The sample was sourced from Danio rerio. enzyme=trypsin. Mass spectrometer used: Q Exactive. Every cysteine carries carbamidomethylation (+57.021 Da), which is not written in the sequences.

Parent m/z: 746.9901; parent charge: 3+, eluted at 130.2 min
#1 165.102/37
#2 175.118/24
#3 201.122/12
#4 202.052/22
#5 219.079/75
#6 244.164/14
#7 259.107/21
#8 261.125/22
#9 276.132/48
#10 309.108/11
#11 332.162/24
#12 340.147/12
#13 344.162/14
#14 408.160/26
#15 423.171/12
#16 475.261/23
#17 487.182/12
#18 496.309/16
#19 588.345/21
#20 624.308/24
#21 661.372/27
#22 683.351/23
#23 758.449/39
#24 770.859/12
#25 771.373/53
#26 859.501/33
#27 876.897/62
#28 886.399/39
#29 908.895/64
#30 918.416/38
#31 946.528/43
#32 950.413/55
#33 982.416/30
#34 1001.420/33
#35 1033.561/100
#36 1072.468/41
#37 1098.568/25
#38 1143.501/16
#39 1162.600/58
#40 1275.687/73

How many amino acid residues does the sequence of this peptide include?
Peptide length = 19 residues.

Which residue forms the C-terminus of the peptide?
Arginine [R].

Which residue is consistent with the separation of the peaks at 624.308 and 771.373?
The gap is 147.065, which matches phenylalanine (F), residue mass 147.068.

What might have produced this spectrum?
{"FQM[Oxidation]PDRGM[Oxidation]TAADDFYQGTR": "99%"}

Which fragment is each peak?
y1 (175.12), y5 (624.31), y6 (771.37), y7 (886.40), y8 (1001.42), y9 (1072.47), y10 (1143.50), y16^2 (908.90), b2 (276.13), b3 (423.17), y16-CH4SO^2 (876.90), b2-NH3 (259.11)
Likely also present: AM[Oxidation]LESSTGLIQTAR (2+), giving b2 (219.08), b3 (332.16), y4 (475.26), y5 (588.35), y7 (758.45), y8 (859.50), y9 (946.53), y10 (1033.56), y11 (1162.60), y12 (1275.69)